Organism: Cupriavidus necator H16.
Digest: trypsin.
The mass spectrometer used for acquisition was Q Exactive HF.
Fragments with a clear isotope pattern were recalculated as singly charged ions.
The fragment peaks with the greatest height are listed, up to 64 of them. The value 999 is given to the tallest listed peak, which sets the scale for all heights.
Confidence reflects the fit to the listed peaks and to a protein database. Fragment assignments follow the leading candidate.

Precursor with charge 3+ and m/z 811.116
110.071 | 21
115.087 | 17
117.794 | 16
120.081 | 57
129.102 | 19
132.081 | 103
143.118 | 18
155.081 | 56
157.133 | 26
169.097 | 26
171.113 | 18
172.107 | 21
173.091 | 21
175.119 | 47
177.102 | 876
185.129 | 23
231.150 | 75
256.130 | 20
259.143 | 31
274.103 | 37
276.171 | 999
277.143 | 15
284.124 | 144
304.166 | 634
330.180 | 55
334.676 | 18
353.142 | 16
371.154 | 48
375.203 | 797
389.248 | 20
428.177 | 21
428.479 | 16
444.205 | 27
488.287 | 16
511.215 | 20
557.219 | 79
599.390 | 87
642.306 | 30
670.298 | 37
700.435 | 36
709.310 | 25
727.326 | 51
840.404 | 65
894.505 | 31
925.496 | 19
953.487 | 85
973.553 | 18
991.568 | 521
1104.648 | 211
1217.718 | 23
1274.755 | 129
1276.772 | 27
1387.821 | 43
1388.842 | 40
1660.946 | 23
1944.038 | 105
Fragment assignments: 276.171: y_2+, 177.102: a_1+, 375.203: b_3+, 304.166: b_2+, 991.568: y_9+, 1104.648: y_10+, 284.124: internal PGE, 1274.755: y_12+, 1944.038: y_19+, 599.390: y_5+, 557.219: internal PGESGE, 120.081: imm F, 155.081: internal PG, 371.154: internal PGES, 175.119: y_1+, 1387.821: y_13+, 274.103: internal GES, 700.435: y_6+, 894.505: y_8+, 259.143: y_2-NH3+, 157.133: internal AL-CO, 1660.946: y_16+, 185.129: internal AL, 1217.718: y_11+, 110.071: imm H, 428.177: internal PGESG, 389.248: y_3+, 143.118: internal VA-CO, 973.553: y_9-H2O+, 171.113: internal VA, 488.287: b_4+
First choice: [Carbamidomethyl]-FVALPGESGELGILPGHTPLITR - 70%; alternatively other - 30%
Neutral mass: 2430.326 Da